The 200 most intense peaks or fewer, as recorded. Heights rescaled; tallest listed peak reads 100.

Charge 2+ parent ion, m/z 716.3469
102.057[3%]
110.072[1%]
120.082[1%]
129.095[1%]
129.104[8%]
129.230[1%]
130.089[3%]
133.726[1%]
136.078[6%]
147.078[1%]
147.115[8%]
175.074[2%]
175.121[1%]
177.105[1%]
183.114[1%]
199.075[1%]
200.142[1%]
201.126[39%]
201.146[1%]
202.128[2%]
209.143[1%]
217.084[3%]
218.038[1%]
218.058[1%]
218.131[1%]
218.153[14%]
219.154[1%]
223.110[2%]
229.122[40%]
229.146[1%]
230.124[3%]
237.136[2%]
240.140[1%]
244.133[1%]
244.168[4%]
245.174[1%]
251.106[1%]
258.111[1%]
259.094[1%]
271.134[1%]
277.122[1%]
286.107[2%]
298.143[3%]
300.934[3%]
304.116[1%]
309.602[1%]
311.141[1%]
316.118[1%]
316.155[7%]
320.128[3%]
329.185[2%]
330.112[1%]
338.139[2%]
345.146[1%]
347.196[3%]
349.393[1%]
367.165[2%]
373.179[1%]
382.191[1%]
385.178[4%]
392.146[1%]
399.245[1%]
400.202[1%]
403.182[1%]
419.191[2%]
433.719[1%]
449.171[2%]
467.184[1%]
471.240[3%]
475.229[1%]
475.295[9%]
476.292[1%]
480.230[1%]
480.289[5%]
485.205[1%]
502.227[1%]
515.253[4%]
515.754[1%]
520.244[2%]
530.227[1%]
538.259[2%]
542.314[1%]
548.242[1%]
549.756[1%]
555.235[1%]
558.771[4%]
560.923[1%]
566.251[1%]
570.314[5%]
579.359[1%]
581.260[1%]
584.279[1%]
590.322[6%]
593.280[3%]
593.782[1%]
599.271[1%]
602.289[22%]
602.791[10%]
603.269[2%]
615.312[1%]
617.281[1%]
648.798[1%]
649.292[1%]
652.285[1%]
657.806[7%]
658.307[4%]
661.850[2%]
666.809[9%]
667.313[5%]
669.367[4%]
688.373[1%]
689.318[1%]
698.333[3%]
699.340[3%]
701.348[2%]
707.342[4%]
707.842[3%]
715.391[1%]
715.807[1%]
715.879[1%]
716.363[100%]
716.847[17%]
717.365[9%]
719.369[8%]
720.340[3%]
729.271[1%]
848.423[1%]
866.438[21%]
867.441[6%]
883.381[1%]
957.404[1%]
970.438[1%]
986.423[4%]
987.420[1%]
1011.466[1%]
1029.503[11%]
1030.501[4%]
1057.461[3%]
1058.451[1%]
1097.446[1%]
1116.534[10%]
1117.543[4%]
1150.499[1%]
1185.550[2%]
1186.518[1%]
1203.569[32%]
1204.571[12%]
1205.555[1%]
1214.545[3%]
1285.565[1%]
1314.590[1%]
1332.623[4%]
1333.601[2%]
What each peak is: 229.12 is b2, 201.13 is a2, 1203.57 is y10, 602.29 is y10 2+, 866.44 is y7, 218.15 is y2, 1204.57 is y10 isotope, 1029.50 is y8, 602.79 is y10 2+ isotope, 1116.53 is y9, 666.81 is y11 2+, 475.30 is y4, 719.37 is y6, 147.12 is y1, 129.10 is y1-H2O, 316.16 is b3, 657.81 is y11-H2O 2+, 136.08 is immonium Y, 867.44 is y7 isotope, 590.32 is y5, 667.31 is y11 2+ isotope, 385.18 is b4-H2O, 515.25 is y8 2+, 1030.50 is y8 isotope, 707.34 is p-H2O 2+, 1332.62 is y11, 1117.54 is y9 isotope, 658.31 is y11-H2O 2+ isotope, 558.77 is y9 2+, 593.28 is y10-H2O 2+, 130.09 is y1-NH3, 707.84 is p-H2O 2+ isotope, 298.14 is b3-H2O, 320.13 is int SSY-H2O, 102.06 is immonium E, 1214.55 is b10, 347.20 is y3, 230.12 is b2 isotope, 217.08 is int ES, 520.24 is int FEDK, 1185.55 is y10-H2O, 329.19 is y3-H2O, 538.26 is a5, 701.35 is y6-H2O, 202.13 is a2 isotope, 338.14 is int SSY, 223.11 is int SY-CO, 286.11 is int ESS-H2O, 175.07 is int SS, 1285.57 is b11, 566.25 is b5, 199.08 is int ES-H2O, 515.75 is y8 2+ isotope, 244.13 is int DK, 200.14 is y2-H2O, 433.72 is y7 2+, 467.18 is int ESSY, 1314.59 is y11-H2O, 373.18 is int EDK, 403.18 is b4, 848.42 is y7-H2O, 548.24 is b5-H2O, 120.08 is immonium F, 147.08 is int SS-CO, 251.11 is int SY, 304.12 is int ESS, 593.78 is y10-H2O 2+ isotope, 277.12 is int FE, 311.14 is int YF, 957.40 is b8, 219.15 is y2 isotope
Match: VESSYFEDKEAK [0.99]
Formula: C63H94N14O24; Calculated mass: 1430.6565 Da; Precursor mass error: +15.8 ppm; Intensity explained: 62%; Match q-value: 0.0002; Organism: Carnobacterium divergens; Order not shown by the fragments: none

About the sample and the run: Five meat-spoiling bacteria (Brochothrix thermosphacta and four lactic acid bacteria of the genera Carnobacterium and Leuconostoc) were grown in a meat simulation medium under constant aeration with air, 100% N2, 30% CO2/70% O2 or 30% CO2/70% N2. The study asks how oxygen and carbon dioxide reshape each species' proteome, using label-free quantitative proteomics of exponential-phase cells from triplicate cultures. Sample details: material: bacterial cells; medium: meat simulation medium; time: exponential growth phase. Enzyme: trypsin. Acquisition details: instrument Q Exactive HF-X, fragmentation HCD.